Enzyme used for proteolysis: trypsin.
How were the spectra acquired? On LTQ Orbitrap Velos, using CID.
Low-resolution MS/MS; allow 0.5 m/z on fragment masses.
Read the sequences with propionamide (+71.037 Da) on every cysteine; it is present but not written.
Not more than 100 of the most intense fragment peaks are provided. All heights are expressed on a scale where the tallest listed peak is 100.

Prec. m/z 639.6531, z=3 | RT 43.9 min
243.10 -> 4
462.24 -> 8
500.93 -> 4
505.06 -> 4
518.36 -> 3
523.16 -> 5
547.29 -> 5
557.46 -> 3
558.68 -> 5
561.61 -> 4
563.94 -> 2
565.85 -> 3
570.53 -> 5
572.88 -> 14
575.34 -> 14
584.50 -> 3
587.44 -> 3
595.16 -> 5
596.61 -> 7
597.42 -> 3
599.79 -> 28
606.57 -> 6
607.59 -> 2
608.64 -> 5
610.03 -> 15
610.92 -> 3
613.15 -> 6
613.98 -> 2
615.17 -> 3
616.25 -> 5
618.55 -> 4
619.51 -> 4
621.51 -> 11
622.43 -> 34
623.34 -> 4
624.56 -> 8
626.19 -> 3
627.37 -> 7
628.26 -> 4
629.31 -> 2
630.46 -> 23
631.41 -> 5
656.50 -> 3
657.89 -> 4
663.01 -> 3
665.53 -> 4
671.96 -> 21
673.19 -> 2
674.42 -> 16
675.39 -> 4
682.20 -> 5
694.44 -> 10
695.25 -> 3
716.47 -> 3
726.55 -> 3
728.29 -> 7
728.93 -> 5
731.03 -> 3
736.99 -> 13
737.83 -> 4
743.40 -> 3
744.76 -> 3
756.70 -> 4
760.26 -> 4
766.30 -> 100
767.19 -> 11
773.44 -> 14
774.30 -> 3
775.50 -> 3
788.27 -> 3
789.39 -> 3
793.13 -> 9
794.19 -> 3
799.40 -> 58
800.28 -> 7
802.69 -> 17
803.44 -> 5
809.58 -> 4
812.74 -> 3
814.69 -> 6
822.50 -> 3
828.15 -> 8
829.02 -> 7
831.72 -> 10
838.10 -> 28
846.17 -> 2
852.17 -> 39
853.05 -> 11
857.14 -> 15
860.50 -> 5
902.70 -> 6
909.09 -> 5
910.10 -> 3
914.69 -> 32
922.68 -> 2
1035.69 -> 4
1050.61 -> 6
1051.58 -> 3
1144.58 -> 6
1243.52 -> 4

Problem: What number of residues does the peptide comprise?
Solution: 17 residues in total.

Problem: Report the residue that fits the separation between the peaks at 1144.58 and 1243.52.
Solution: Here the gap is 98.94, a match for valine (V) with its residue mass of 99.07.

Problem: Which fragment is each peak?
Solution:
622.43 → b_11++
914.69 → b_16++
838.10 → y_15++
671.96 → b_12++
674.42 → y_6
610.03 → b_16+++
857.14 → b_15++
572.88 → b_10++
773.44 → y_7 or y_14++
575.34 → y_5
793.13 → b_14++
462.24 → y_4
1144.58 → b_10
1243.52 → b_11
675.39 → y_6 isotope
243.10 → b_2

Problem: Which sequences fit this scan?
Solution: LEESEGRDEVVVLEKDA (confidence 0.99)